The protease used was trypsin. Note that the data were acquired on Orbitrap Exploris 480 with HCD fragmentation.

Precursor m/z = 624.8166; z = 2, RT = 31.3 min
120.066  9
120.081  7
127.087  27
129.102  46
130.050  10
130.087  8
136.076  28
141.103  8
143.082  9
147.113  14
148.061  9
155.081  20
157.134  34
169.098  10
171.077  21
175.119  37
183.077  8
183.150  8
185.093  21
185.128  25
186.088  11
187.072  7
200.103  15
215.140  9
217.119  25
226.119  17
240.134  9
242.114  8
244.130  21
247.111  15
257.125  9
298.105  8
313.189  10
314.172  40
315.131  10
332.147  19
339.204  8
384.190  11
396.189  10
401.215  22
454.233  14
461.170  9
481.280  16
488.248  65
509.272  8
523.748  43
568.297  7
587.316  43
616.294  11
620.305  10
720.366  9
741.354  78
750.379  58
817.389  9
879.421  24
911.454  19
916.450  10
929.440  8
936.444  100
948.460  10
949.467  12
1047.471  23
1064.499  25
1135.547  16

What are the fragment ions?
175.119 is y1 +R | 401.215 is y3 +PE | 488.248 is y4 +S | 587.316 is y5 +V | 750.379 is y6 +Y | 879.421 is y7 +E | 936.444 is y8 +G | 1064.499 is y9 +Q | 1135.547 is y10 +A | 185.128 is b2 +LA | 313.189 is b3 +Q | 384.190 is y3-NH3 | 1047.471 is y9-NH3 | 523.748 is y9-H2O++ | 157.134 is a2 | 185.093 is SP internal | 186.088 is QG internal | 187.072 is GE internal | 200.103 is AQ internal | 257.125 is AQG internal | 315.131 is QGE internal | 136.076 is immonium Y

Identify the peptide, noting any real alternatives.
{"LAQGEYVSPER": "99%"}

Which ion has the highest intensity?
Ion y8 is the peak at m/z 936.444: the last 8 residues (GEYVSPER), charge 1+.

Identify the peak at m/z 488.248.
mz=488.248; ion=y4; description=the last 4 residues (SPER), charge 1+

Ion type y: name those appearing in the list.
y1, y3, y4, y5, y6, y7, y8, y9 and y10.

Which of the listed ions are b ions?
b2 and b3.